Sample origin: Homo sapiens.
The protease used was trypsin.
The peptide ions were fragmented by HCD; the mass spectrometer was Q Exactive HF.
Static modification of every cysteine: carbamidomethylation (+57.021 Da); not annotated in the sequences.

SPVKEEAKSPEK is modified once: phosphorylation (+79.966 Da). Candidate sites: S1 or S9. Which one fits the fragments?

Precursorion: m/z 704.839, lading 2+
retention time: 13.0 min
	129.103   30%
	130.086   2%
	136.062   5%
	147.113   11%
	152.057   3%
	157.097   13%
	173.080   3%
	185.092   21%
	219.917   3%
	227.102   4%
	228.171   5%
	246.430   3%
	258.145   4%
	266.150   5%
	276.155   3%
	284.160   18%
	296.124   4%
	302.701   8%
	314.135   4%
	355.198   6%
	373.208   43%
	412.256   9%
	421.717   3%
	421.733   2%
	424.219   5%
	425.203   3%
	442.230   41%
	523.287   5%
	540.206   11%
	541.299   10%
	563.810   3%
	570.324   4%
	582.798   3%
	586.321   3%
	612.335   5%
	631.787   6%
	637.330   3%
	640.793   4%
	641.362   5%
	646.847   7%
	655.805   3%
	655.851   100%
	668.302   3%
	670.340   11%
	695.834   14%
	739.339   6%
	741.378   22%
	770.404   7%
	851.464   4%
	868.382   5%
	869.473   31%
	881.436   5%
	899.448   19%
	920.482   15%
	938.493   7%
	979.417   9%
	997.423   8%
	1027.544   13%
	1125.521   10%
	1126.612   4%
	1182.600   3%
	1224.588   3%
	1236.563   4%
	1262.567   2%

S9 bears the modification, and the peptide is SPVKEEAKS[Phospho]PEK. Agreement with b2 at 185.092, b7 at 741.378 and b8 at 869.473 is found for S9 but not for S1.

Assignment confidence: almost certain
Annotated peaks: y1-H2O 129.103; y1-NH3 130.086; y1 147.113; a2 157.097; b2 185.092; internal PE 227.102; internal VK 228.171; y2-H2O 258.145; b3-H2O 266.150; y2 276.155; b3 284.160; y3-H2O 355.198; y3 373.208; b4 412.256; y4-H3PO4 442.230; b5-H2O 523.287; y4 540.206; b5 541.299; y10-H3PO4 2+ 563.810; y5-H3PO4 570.324; b11-H3PO4 2+ 582.798; y11-H3PO4 2+ 612.335; b11 2+ 631.787; y6-H3PO4 641.362; p-H3PO4 2+ 655.851; y5 668.302; b6 670.340; p-H2O 2+ 695.834; y6 739.339; b7 741.378; y7-H3PO4 770.404; b8-H2O 851.464; y7 868.382; b8 869.473; y8-H3PO4 899.448; b9-H3PO4 938.493; y8-H2O 979.417; y8 997.423; y9-H3PO4 1027.544; y9 1125.521; y10-H3PO4 1126.612; y10 1224.588; b11 1262.567